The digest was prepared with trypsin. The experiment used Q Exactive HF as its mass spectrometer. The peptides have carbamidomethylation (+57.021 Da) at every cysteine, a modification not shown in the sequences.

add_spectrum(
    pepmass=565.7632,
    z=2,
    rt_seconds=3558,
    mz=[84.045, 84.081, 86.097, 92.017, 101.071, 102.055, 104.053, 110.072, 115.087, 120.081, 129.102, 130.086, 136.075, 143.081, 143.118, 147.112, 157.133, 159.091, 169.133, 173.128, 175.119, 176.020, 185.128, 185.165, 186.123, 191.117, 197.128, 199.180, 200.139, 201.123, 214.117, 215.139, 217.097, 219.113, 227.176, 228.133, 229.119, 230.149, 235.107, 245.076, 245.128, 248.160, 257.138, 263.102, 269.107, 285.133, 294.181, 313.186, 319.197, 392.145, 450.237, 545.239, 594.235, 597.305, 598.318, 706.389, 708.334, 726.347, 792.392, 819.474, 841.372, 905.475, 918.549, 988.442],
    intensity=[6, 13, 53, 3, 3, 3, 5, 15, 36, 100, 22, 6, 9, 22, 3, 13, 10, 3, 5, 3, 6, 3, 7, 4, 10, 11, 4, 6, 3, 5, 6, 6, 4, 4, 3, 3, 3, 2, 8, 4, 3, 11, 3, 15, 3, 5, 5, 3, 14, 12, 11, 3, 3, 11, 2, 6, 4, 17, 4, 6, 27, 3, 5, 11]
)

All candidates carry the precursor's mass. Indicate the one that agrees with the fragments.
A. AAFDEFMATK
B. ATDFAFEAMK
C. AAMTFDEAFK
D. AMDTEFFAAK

Candidate A. The b and y ions that match come to 9 for A, 1 for B, 4 for C and 1 for D.

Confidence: very strong
Matched peaks:
84.045 immonium E-H2O
84.081 immonium K-NH3
102.055 immonium E
104.053 immonium M
115.087 a2
120.081 immonium F
129.102 y1-H2O
130.086 y1-NH3
143.081 b2
147.112 y1
191.117 int. AF-CO
219.113 int. AF
230.149 y2-H2O
235.107 int. FD-CO
245.076 int. DE
248.160 y2
263.102 int. FD
319.197 y3
392.145 int. FDE
450.237 y4
597.305 y5
708.334 y6-H2O
726.347 y6
841.372 y7
988.442 y8